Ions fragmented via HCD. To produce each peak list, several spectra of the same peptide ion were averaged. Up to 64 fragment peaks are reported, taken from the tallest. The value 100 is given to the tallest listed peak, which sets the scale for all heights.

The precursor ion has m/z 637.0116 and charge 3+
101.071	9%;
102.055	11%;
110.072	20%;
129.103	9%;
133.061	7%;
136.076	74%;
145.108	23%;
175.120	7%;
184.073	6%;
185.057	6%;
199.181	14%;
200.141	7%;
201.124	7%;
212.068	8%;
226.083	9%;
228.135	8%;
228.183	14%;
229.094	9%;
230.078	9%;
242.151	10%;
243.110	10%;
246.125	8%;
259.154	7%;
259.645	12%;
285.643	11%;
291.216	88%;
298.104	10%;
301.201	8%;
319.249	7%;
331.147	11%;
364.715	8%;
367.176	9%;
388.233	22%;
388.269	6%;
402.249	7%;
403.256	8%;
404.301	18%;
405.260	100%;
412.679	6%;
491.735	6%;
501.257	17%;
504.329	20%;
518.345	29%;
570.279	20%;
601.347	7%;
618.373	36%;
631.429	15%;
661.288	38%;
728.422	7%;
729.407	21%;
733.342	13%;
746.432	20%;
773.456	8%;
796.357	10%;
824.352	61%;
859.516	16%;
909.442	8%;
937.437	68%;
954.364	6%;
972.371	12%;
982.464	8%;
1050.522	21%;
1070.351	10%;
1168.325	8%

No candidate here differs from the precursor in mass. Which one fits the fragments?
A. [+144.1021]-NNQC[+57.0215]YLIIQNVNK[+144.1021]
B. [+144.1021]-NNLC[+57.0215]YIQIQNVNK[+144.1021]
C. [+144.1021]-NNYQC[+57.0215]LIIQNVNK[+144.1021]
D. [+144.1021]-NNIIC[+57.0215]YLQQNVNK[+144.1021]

(A)

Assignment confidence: firm, 99%
Ion assignments: immonium Q 101.071, immonium Y 136.076, tag ion 145.108, IQ internal 242.151, NQ internal 243.110, b1 259.154, y1 291.216, y2-NH3 388.233, y2 405.260, b3 501.257, y3 504.329, y4-NH3 601.347, y4 618.373, b4 661.288, y5-NH3 729.407, y5 746.432, a5 796.357, b5 824.352, y6 859.516, a6 909.442, b6 937.437, b7 1050.522